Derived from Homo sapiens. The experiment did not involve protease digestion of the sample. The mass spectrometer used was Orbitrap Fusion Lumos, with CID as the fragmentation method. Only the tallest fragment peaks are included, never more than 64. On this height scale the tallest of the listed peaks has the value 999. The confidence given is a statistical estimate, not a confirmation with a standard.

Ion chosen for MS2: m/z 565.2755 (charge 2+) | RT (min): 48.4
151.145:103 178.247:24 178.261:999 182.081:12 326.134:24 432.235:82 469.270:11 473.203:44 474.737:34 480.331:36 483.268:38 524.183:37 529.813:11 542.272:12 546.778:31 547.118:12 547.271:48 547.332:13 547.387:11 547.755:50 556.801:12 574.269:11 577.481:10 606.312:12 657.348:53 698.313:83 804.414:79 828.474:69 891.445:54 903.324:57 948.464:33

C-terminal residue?
Tyrosine, symbol Y.

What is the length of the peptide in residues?
Length: 10 residues.

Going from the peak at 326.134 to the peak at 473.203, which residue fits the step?
Taking the difference yields 147.069, in agreement with phenylalanine (F), residue mass 147.068.

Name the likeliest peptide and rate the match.
GRFAPQFSGY
P(correct): 99%

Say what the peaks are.
y1 182.08
y3 326.13
y4 473.20
y6 698.31
b4 432.24
b6 657.35
b7 804.41
b8 891.45
b9 948.46
b9++ 474.74

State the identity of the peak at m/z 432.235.
Identity of m/z 432.235: b4 - the first 4 residues (GRFA), charge 1+.

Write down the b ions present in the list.
b4, b6, b7, b8 and b9.

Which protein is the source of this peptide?
Ubiquitin carboxyl-terminal hydrolase 4 (USP4, Q13107), residues 380 to 389 (other genes whose proteins hold it: 1).